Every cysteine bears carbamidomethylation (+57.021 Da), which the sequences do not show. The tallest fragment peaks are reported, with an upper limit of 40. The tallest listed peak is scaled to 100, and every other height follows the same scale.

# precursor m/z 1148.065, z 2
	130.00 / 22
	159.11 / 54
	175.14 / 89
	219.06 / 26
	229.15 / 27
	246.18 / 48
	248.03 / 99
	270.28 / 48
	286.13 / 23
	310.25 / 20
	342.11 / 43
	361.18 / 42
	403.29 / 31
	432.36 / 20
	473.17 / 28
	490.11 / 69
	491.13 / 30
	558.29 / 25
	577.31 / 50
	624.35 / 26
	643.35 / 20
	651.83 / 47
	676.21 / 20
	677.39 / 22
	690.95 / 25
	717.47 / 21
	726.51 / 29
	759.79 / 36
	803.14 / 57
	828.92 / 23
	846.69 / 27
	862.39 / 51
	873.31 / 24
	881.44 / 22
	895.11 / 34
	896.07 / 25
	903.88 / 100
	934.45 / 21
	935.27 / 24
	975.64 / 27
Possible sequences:
  SCLENSSRPTSTIWVSMLAR (0.99)
Modifications: only the fixed ones
Monoisotopic mass: 2294.1147 Da
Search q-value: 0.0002
Order taken from the database: S1-C2, E4-N5, P9-T12, S16-L18
Fragment matches:
  175.14 y1
  246.18 y2
  577.31 y5
  676.21 y6
  862.39 y7
  975.64 y8
  759.79 y13^2+
  803.14 y14^2+
  846.69 y15^2+
  248.03 b2
  361.18 b3
  934.45 b8
  717.47 b13^2+
  229.15 y2-NH3
  473.17 y4-NH3 or b4-NH3
  490.11 b4 or y4
  903.88 y16^2+ or b16^2+
  159.11 Imm-W

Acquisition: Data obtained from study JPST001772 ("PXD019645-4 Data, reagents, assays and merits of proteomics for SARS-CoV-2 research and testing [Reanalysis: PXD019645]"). Proteins were proteolysed with trypsin. The peptides were measured on Orbitrap Fusion Lumos. Fragments were measured at unit resolution, so match them within 0.5 m/z.